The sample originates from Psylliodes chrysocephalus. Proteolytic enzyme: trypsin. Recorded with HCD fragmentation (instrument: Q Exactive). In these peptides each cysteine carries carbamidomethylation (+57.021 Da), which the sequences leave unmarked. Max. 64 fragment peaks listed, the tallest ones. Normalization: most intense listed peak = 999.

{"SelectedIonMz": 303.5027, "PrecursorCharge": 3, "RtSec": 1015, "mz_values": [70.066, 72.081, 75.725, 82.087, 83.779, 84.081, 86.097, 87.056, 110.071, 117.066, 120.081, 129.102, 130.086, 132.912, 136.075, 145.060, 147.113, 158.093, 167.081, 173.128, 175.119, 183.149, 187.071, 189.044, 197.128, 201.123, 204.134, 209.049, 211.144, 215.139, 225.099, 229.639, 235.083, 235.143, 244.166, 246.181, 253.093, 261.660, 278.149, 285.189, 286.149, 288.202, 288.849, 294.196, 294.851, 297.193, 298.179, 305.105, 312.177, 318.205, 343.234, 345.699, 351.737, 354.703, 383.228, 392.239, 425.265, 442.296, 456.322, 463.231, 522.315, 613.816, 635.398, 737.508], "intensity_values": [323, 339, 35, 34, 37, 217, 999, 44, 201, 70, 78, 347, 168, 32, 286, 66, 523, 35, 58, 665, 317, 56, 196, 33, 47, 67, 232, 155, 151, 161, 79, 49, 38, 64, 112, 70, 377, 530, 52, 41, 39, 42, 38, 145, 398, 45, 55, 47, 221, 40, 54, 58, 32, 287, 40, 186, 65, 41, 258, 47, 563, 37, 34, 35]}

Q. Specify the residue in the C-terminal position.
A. Arginine (R).

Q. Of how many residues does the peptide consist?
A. The peptide has 8 residues.

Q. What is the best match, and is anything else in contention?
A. SGEIPLHR (confidence 0.99)

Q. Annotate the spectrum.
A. {"imm(P)": 70.066, "imm(L/I)": 86.097, "imm(H)": 110.071, "a2": 117.066, "b2": 145.060, "y1-NH3": 158.093, "y1": 175.119, "y4 2+": 261.660, "y2": 312.177, "y5 2+": 318.205, "y3": 425.265, "y4": 522.315, "y5": 635.398}

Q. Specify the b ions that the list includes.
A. b2.

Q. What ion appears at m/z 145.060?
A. At m/z 145.060: b2, corresponding to the first 2 residues (SG), charge 1+.

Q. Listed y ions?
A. y1, y2, y3, y4 and y5.

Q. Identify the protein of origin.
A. isopentenyl-diphosphate Delta-isomerase (PSYICH_LOCUS7914, A0A9P0CYU7), residues 63 to 70.